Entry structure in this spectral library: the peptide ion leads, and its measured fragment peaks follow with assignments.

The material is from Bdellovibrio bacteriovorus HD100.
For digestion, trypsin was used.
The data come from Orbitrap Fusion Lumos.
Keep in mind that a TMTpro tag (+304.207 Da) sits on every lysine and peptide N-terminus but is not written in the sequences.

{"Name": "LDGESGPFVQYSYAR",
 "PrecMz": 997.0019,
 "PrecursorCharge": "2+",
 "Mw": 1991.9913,
 "data": {"204.4272": 0.054,"225.3941": 0.052,"226.8083": 0.073,"226.8218": 1.000,"230.1698": 0.093,"233.1797": 0.051,"243.3918": 0.080,"252.6258": 0.051,"305.2132": [0.098, "intact tag"],"307.6775": 0.050,"390.3039": [0.090, "a1"],"418.2994": [0.309, "b1"],"427.4864": 0.055,"436.3483": 0.046,"438.9859": 0.049,"462.7798": 0.051,"477.0543": 0.058,"479.2271": [0.050, "y4-NH3"],"496.2510": [0.077, "y4"],"533.3251": [0.447, "b2"],"554.2859": 0.076,"557.4874": 0.057,"642.2828": [0.059, "y5-NH3"],"659.3131": [0.064, "y5"],"706.9144": 0.054,"719.3897": [0.196, "b4"],"745.3575": 0.087,"770.3517": [0.050, "y6-NH3"],"787.3726": [0.119, "y6"],"806.4211": [0.152, "b5"],"863.4421": [0.127, "b6"],"920.4322": 0.055,"987.9954": [0.250, "prec-H2O 2+"],"1076.1011": 0.051,"1107.5586": [0.180, "b8"],"1130.5594": [0.152, "y9"],"1187.5823": [0.239, "y10"],"1206.6287": [0.166, "b9"],"1274.6243": [0.268, "y11"],"1334.6785": [0.111, "b10"],"1347.5945": 0.064,"1460.4647": 0.089,"1460.6803": [0.986, "y13"],"1575.7056": [0.271, "y14"],"1698.3953": 0.061,"1763.8385": 0.078,"1817.8667": 0.099,"1819.8480": 0.121,"1831.8625": 0.522,"1837.8817": 0.599}}
Assignment confidence: firm, 99%